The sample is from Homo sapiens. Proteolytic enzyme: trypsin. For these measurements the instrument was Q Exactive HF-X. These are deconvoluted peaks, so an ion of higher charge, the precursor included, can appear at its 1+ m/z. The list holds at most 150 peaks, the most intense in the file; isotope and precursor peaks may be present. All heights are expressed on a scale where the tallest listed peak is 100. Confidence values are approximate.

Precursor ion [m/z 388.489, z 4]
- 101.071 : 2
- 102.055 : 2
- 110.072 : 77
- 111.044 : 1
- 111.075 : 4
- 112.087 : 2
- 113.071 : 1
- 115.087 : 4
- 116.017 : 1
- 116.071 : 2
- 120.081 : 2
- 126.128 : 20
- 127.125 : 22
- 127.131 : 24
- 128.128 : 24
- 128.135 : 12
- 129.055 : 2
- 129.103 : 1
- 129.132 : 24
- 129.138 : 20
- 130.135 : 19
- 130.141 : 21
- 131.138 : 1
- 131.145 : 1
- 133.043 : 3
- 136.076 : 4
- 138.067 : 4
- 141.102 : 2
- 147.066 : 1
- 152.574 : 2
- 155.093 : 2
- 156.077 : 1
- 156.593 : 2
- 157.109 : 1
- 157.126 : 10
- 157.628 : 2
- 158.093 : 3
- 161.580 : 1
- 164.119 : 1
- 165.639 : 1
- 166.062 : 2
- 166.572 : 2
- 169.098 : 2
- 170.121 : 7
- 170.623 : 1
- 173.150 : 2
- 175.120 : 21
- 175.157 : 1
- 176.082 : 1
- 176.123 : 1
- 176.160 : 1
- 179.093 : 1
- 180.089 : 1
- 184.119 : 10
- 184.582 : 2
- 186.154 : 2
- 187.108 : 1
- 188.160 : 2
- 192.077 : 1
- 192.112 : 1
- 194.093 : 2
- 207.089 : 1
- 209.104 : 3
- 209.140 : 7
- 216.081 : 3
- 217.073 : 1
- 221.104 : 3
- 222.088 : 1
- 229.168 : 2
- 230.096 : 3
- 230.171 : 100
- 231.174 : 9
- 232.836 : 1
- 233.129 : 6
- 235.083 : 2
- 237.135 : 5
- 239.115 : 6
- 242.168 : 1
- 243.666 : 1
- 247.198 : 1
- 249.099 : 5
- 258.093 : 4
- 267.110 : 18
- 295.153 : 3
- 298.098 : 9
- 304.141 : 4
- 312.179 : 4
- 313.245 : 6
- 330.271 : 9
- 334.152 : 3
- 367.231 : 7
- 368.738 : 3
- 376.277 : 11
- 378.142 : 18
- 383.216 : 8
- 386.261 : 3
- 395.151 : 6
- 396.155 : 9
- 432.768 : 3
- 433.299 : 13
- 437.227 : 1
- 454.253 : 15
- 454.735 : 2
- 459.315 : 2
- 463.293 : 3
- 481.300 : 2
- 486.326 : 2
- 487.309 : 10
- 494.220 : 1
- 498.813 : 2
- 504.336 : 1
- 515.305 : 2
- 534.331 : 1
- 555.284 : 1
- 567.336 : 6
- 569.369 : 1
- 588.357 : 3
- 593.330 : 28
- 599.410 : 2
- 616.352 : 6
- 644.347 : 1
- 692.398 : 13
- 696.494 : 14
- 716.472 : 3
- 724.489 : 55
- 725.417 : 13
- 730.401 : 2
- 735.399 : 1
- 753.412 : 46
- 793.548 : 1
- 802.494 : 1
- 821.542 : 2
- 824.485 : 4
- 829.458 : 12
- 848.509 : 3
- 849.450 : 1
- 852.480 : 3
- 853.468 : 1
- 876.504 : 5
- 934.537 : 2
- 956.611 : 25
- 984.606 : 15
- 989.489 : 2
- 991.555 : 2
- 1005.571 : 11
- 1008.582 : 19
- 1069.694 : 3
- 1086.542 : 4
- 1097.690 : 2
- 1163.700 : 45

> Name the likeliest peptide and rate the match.
[TMT6plex]-HK[TMT6plex]PYLAAHR - firm, 99%

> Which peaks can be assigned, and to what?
[(110.072, "imm(H)"), (111.075, "imm(H) M+1"), (112.087, "imm(R-NH3)"), (126.128, "tag reporter"), (127.125, "tag reporter"), (127.131, "tag reporter"), (128.128, "tag reporter"), (128.135, "tag reporter"), (129.132, "tag reporter"), (129.138, "tag reporter"), (130.135, "tag reporter"), (130.141, "tag reporter"), (131.138, "tag reporter"), (131.145, "tag reporter"), (136.076, "imm(Y)"), (156.593, "y2++"), (157.109, "y1-H2O"), (158.093, "y1-NH3"), (175.120, "y1"), (176.123, "y1 M+1"), (184.119, "b1++"), (192.112, "y3++"), (230.171, "intact tag"), (231.174, "intact tag M+1"), (242.168, "b2+++"), (295.153, "y2-NH3"), (312.179, "y2"), (367.231, "b1"), (383.216, "y3"), (437.227, "y4-NH3"), (454.253, "y4"), (567.336, "y5"), (696.494, "a2"), (724.489, "b2"), (730.401, "y6"), (793.548, "a3"), (821.542, "b3"), (956.611, "a4"), (984.606, "b4"), (1069.694, "a5"), (1097.690, "b5")]

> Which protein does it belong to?
DNA-binding protein REPIN1 (REPIN1, Q9BWE0), residues 470 to 478.

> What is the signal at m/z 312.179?
m/z 312.179: y2, the last 2 residues (HR), charge 1+.